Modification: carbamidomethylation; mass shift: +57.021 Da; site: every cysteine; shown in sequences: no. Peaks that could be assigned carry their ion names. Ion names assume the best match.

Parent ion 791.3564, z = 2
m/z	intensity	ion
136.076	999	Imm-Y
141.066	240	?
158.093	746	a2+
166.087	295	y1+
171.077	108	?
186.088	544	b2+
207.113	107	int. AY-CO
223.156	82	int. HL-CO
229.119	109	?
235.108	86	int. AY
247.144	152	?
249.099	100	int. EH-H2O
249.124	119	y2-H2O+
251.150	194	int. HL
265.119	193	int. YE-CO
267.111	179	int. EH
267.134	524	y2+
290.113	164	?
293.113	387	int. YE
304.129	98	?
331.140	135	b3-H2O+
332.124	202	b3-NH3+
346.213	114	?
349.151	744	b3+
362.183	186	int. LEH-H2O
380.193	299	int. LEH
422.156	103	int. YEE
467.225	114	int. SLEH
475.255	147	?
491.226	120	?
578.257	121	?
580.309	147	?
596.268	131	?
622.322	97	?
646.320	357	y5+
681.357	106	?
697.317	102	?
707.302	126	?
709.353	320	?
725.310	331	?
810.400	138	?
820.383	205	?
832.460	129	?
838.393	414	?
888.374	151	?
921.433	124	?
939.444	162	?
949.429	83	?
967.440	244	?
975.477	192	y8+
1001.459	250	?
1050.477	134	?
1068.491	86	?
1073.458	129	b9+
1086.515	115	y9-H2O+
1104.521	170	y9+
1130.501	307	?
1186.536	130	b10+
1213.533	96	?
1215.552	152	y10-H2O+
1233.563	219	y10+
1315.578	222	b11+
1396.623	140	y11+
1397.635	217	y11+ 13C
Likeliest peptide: NAYEESLEHLETF (0.99)
Theoretical neutral mass: 1580.6995 Da
Error: -0.8 ppm
Cleavages seen: 9 of 12
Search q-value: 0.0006
Observed mass: 1580.698 Da
Termini: one end was not made by the enzyme
Residues the ladder does not order: N1-A2, S6-E8

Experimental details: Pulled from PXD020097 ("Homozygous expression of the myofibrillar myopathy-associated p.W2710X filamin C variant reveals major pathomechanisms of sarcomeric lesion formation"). Source organism: Mus musculus. For digestion, trypsin was used. The measurements were made on Q Exactive.